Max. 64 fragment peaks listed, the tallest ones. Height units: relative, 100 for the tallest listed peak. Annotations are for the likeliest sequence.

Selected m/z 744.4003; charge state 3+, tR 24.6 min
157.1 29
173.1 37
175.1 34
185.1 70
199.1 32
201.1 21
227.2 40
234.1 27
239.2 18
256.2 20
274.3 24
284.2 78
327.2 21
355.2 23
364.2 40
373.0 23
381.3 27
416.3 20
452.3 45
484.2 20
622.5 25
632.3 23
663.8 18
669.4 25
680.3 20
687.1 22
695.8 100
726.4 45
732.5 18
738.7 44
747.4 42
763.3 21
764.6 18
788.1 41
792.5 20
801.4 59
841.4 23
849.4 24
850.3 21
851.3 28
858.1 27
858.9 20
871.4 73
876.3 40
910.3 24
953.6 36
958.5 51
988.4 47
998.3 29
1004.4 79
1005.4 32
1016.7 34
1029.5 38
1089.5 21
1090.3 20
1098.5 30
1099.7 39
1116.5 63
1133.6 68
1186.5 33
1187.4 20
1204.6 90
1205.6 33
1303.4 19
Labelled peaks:
mz,ion
175.1,y1 +R
788.1,y7
988.4,y9 +TV
1089.5,y10 +T
841.4,y16++
910.3,y17++ +H
953.6,y18++ +S
227.2,b2 +LL
792.5,b8
622.5,b12++
1029.5,b20++
157.1,y1-H2O
663.8,b13-H2O++
199.1,a2
669.4,y6-H2O or y19+++
738.7,prec-H2O+++
What it could be:
1) LLVSHGANVNHTTVTNSTPLR - 99%
Mods: none
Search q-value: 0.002
From protein: Protein fem-1 homolog B (FEM1B, Q9UK73)
Position in protein: 106-126
Taxon: Homo sapiens
Order taken from the database: G6-N8, V9-H11, T13-V14, T15-L20

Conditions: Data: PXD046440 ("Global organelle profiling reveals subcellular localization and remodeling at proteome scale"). Organisms in this study: Homo sapiens and Human coronavirus OC43. Conditions of this sample: strain: HEK293; material: cells. The sample was digested using trypsin. Instrument and fragmentation method: Orbitrap Fusion Lumos, HCD. Fragment tolerance: 0.5 m/z.